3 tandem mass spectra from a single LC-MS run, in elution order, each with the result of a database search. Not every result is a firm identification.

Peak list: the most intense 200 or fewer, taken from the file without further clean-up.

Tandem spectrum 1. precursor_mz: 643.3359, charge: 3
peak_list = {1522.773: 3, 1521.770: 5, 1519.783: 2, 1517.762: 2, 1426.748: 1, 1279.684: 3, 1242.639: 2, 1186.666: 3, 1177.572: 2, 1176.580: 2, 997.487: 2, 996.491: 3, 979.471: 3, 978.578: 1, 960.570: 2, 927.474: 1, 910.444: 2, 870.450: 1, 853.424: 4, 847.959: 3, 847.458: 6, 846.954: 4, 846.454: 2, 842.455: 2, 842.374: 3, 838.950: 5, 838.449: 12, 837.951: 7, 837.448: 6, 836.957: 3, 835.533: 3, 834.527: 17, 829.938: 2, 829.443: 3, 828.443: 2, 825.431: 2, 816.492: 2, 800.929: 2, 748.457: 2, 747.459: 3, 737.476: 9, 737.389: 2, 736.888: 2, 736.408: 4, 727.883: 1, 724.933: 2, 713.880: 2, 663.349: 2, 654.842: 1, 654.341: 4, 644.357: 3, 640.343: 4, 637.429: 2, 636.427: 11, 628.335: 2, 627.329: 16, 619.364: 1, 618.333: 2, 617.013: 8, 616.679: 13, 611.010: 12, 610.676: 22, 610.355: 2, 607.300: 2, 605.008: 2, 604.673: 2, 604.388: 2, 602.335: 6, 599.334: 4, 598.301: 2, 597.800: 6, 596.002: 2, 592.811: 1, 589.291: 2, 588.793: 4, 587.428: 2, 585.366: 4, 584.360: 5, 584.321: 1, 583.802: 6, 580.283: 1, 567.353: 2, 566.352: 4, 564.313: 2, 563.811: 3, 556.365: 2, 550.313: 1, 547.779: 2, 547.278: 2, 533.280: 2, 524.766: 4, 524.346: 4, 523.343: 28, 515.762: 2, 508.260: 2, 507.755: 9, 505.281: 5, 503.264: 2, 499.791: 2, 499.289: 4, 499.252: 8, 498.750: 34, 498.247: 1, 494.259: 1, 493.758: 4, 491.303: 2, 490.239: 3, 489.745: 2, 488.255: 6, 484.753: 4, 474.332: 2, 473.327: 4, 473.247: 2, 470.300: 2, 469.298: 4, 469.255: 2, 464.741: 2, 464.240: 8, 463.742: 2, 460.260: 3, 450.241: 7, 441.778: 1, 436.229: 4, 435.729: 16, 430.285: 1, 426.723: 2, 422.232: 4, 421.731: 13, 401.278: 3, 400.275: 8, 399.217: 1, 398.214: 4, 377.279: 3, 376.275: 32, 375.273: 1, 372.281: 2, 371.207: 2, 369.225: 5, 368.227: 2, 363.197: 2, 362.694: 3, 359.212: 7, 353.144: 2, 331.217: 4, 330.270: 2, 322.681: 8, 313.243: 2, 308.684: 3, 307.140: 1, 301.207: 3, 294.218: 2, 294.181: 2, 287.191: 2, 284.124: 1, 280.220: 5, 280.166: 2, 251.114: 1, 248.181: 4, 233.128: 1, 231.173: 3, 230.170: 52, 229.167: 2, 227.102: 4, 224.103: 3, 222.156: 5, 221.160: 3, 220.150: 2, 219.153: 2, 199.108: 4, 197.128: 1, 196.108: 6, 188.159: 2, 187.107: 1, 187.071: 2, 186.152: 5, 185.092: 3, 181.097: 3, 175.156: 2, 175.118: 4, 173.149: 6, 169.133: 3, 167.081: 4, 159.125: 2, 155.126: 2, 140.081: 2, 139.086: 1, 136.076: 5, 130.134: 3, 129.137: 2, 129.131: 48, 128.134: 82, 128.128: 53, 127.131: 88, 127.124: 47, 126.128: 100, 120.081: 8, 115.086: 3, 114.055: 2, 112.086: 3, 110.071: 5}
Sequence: (tmt)-EERPEGS(ph)PTLFK(tmt), 0.99
Calculated mass: 1926.9858 Da; Backbone bonds with an ion: 11 of 11; Protein match: Retinoic acid-induced protein 1 (RAI1, Q7Z5J4); Measured neutral mass: 1926.986 Da
Assignments: {"112.086": "immonium R-NH3", "120.081": "immonium F", "126.128": "reporter ion", "127.124": "reporter ion", "127.131": "reporter ion", "128.128": "reporter ion", "128.134": "reporter ion", "129.131": "reporter ion", "129.137": "reporter ion", "130.134": "reporter ion", "181.097": "int PT-H2O", "187.071": "int EG", "199.108": "int PT", "227.102": "int PE", "230.170": "whole tag", "231.173": "whole tag M+1", "284.124": "int PEG", "322.681": "b3^2+", "331.217": "a1", "359.212": "b1", "362.694": "b4-NH3^2+", "363.197": "b4-NH3^2+ M+1", "371.207": "b4^2+", "376.275": "y1", "377.279": "y1 M+1", "426.723": "b5-H2O^2+", "435.729": "b5^2+", "436.229": "b5^2+ M+1", "460.260": "a2", "464.240": "b6^2+", "464.741": "b6^2+ M+1", "488.255": "b2", "498.750": "b7-H3PO4^2+", "499.252": "b7-H3PO4^2+ M+1", "523.343": "y2", "524.346": "y2 M+1", "547.278": "b8-H3PO4^2+", "547.779": "b8-H3PO4^2+ M+1", "597.800": "b9-H3PO4^2+", "598.301": "b9-H3PO4^2+ M+1", "610.676": "parent-H3PO4^3+", "611.010": "parent-H3PO4^3+ M+1", "627.329": "b3-NH3", "628.335": "b3-NH3 M+1", "636.427": "y3", "637.429": "y3 M+1", "654.341": "b10-H3PO4^2+", "654.842": "b10-H3PO4^2+ M+1", "727.883": "b11-H3PO4^2+", "736.408": "y11-H3PO4^2+", "737.476": "y4", "834.527": "y5", "835.533": "y5 M+1", "842.455": "a5", "853.424": "b5-NH3", "870.450": "b5", "910.444": "b6-NH3", "927.474": "b6", "960.570": "y7-H3PO4", "996.491": "b7-H3PO4", "997.487": "b7-H3PO4 M+1", "1186.666": "y9-H3PO4"}

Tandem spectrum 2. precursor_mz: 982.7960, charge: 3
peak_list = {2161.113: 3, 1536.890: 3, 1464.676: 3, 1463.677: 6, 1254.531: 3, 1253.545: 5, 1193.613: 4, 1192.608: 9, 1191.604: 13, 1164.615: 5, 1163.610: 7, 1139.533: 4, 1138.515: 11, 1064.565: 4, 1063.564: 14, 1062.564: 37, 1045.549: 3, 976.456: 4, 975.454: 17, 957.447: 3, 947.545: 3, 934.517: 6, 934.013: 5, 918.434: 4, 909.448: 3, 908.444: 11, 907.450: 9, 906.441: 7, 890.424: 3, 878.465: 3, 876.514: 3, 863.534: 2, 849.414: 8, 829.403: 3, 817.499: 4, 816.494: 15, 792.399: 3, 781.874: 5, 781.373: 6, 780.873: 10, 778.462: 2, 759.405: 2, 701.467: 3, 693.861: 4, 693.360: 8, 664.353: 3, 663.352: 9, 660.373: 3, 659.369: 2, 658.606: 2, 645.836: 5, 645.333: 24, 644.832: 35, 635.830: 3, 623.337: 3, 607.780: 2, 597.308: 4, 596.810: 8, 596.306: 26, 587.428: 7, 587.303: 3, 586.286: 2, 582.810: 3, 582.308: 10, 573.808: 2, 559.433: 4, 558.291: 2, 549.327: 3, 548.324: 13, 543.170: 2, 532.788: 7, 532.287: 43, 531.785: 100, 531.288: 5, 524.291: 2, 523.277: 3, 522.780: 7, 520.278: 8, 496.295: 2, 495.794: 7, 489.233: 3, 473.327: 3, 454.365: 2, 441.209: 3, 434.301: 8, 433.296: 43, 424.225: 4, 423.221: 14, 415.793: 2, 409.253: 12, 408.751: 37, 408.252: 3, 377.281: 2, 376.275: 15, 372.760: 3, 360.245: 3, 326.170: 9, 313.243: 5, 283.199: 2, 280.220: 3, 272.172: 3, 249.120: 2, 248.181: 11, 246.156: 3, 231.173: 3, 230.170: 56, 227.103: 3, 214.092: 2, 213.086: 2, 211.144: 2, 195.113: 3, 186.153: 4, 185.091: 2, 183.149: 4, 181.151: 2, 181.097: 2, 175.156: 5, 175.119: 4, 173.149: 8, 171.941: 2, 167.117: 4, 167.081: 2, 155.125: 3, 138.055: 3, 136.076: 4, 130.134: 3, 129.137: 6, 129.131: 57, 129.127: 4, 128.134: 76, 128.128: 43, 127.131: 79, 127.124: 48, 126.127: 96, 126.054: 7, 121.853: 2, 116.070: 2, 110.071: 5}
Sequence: (tmt)-K(tmt)NDMDEPPPLDYGS(ph)GEDDGK(tmt), 0.99
Calculated mass: 2945.3610 Da; Backbone bonds with an ion: 14 of 19; Protein match: Chromodomain-helicase-DNA-binding protein 3 (CHD3, Q12873); Measured neutral mass: 2945.366 Da
Assignments: {"126.127": "reporter ion", "127.124": "reporter ion", "127.131": "reporter ion", "128.128": "reporter ion", "128.134": "reporter ion", "129.127": "reporter ion", "129.131": "reporter ion", "129.137": "reporter ion", "130.134": "reporter ion", "136.076": "immonium Y", "167.117": "int PP-CO", "183.149": "int PL-CO", "195.113": "int PP", "211.144": "int PL", "227.103": "int EP", "230.170": "whole tag", "231.173": "whole tag M+1", "326.170": "int PLD", "376.275": "y1", "377.281": "y1 M+1", "408.751": "b3^2+", "409.253": "b3^2+ M+1", "423.221": "int PPLD", "424.225": "int PPLD M+1", "433.296": "y2", "434.301": "y2 M+1", "489.233": "int PLDY", "520.278": "int PPPLD", "522.780": "b5-H2O^2+", "523.277": "b5-H2O^2+ M+1", "531.785": "b5^2+", "532.287": "b5^2+ M+1", "532.788": "b5^2+ M+2", "548.324": "y3", "549.327": "y3 M+1", "559.433": "a1", "586.286": "int PPLDY", "587.303": "b6-H2O^2+", "587.428": "b1", "596.306": "b6^2+", "596.810": "b6^2+ M+1", "597.308": "b6^2+ M+2", "635.830": "b7-H2O^2+", "644.832": "b7^2+", "645.333": "b7^2+ M+1", "645.836": "b7^2+ M+2", "663.352": "y4", "664.353": "y4 M+1", "693.360": "b8^2+", "693.861": "b8^2+ M+1", "701.467": "b2", "780.873": "y13-H3PO4^2+", "781.373": "y13-H3PO4^2+ M+1", "781.874": "y13-H3PO4^2+ M+2", "792.399": "y5", "816.494": "b3", "817.499": "b3 M+1", "829.403": "y14-H3PO4^2+", "849.414": "y6", "918.434": "y7-H3PO4", "947.545": "b4", "975.454": "y8-H3PO4", "976.456": "y8-H3PO4 M+1", "1062.564": "b5", "1063.564": "b5 M+1", "1064.565": "b5 M+2", "1138.515": "y9-H3PO4", "1163.610": "a6", "1164.615": "a6 M+1", "1191.604": "b6", "1192.608": "b6 M+1", "1193.613": "b6 M+2", "1253.545": "y10-H3PO4", "1463.677": "y12-H3PO4", "1464.676": "y12-H3PO4 M+1"}

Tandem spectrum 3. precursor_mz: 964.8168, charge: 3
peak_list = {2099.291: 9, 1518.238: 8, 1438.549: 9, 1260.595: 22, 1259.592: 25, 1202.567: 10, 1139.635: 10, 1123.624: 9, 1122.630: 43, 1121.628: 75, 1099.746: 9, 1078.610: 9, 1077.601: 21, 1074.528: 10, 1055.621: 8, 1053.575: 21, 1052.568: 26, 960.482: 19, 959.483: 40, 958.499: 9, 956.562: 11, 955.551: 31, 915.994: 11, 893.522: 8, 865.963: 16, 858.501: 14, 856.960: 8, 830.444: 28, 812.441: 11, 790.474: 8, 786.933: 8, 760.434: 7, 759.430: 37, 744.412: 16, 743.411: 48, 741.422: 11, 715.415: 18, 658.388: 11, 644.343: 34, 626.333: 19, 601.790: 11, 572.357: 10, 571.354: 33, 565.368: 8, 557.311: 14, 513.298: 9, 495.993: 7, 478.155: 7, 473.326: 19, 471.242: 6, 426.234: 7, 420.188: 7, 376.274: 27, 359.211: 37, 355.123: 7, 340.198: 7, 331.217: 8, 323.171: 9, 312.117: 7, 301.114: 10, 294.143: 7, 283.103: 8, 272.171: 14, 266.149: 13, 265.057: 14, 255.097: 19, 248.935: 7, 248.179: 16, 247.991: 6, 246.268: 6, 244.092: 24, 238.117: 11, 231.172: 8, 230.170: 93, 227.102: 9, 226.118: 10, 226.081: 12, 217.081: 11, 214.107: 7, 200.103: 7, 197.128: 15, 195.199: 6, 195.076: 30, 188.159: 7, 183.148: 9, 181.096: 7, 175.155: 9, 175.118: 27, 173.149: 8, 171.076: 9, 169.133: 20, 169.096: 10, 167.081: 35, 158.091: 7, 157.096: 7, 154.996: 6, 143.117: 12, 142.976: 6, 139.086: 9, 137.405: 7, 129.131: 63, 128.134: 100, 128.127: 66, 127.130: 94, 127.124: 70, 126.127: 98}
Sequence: (tmt)-EPTSVSENEGISTIPS(ph)PVTSPVLSR, 0.80; (tmt)-EPTSVSENEGIST(ph)IPSPVTSPVLSR, 0.10; (tmt)-EPTSVSENEGIS(ph)TIPSPVTSPVLSR, 0.10
Protein match: Phospholipase DDHD1 (DDHD1, Q8NEL9); Measured neutral mass: 2891.429 Da
Assignments for the leading candidate: {"126.127": "reporter ion", "127.124": "reporter ion", "127.130": "reporter ion", "128.127": "reporter ion", "128.134": "reporter ion", "129.131": "reporter ion", "158.091": "y1-NH3", "175.118": "y1", "230.170": "whole tag", "231.172": "whole tag M+1", "283.103": "int NEG-H2O", "301.114": "int NEG", "331.217": "a1", "359.211": "b1", "557.311": "b3", "571.354": "y5", "572.357": "y5 M+1", "601.790": "y11-NH3^2+", "626.333": "b4-H2O", "644.343": "b4", "658.388": "y6", "715.415": "a5", "741.422": "y7-H2O", "743.411": "b5", "744.412": "b5 M+1", "759.430": "y7", "760.434": "y7 M+1", "830.444": "b6", "858.501": "y8", "955.551": "y9", "956.562": "y9 M+1", "959.483": "b7", "960.482": "b7 M+1", "1121.628": "y11-H3PO4", "1122.630": "y11-H3PO4 M+1", "1123.624": "y11-H3PO4 M+2", "1202.567": "b9", "1259.592": "b10", "1260.595": "b10 M+1"}

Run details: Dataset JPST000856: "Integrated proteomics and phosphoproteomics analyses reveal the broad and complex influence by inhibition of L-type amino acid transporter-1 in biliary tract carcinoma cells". Source species: Homo sapiens. Experimental condition: strain: HuCCT1; material: biliary tract cancer cells; extract: IMAC phosphopeptide enrichment. Enzymatic digestion was performed using trypsin. Recorded on Q Exactive.